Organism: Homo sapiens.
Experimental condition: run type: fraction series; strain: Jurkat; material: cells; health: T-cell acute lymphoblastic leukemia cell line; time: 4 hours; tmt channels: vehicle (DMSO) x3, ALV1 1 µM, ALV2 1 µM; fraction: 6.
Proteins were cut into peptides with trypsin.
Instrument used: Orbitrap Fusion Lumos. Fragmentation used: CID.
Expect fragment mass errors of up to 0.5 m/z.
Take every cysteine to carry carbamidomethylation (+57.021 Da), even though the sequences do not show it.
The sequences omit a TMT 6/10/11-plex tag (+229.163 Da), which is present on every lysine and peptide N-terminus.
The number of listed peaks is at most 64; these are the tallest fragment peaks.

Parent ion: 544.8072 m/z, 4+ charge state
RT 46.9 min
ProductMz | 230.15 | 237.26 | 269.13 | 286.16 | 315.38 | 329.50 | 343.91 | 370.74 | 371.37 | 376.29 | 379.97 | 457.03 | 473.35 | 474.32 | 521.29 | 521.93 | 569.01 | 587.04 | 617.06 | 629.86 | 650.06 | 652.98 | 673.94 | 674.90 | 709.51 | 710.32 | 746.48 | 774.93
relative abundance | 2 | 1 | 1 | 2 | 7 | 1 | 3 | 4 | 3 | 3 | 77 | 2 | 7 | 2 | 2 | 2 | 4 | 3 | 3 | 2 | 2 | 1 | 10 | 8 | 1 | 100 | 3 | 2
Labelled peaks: 376.29 y1 +K, 473.35 y2 +P, 315.38 y3 2+ +R, 379.97 y4 2+ +E, 617.06 y11 3+, 343.91 b2 2+ +VK, 457.03 b4 2+ +PE, 587.04 b6 2+ +EM, 710.32 b8 2+ +MD, 474.32 y2 iso1
Best match: VKPEEMMDERPK
Confidence in the match: 99%
Calculated monoisotopic mass: 2175.2000 Da; Matched intensity: 80%; Species: Homo sapiens; Neutral mass: 2175.200 Da